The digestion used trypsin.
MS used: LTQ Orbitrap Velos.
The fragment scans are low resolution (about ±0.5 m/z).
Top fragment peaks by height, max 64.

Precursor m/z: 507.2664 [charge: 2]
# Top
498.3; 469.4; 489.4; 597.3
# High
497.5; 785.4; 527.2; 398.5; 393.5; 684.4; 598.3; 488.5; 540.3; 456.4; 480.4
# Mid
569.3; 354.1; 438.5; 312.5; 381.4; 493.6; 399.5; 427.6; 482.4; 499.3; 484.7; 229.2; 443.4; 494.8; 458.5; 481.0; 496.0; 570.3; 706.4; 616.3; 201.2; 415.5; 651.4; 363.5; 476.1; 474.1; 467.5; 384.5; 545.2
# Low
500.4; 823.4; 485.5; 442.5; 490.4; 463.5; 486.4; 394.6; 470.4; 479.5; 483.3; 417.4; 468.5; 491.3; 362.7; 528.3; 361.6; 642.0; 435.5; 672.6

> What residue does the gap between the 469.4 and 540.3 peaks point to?
The observed gap, 70.9, agrees with the residue mass of alanine (A), 71.0.

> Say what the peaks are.
469.4 (y5+); 540.3 (y6+); 597.3 (y7+); 684.4 (y8+); 785.4 (y9+); 393.5 (y9++); 229.2 (b2+); 474.1 (b5+); 545.2 (b6+); 616.3 (b7+); 456.4 (b5-H2O+); 527.2 (b6-H2O+); 201.2 (a2+); 498.3 (p-H2O++); 470.4 (y5+ 13C); 528.3 (b6-H2O+ 13C)

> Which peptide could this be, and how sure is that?
EVTSGAAPGPK (99%)

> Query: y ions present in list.
y5, y6, y7, y8 and y9.

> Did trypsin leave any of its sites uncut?
It has none.

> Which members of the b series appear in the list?
b2, b5, b6 and b7.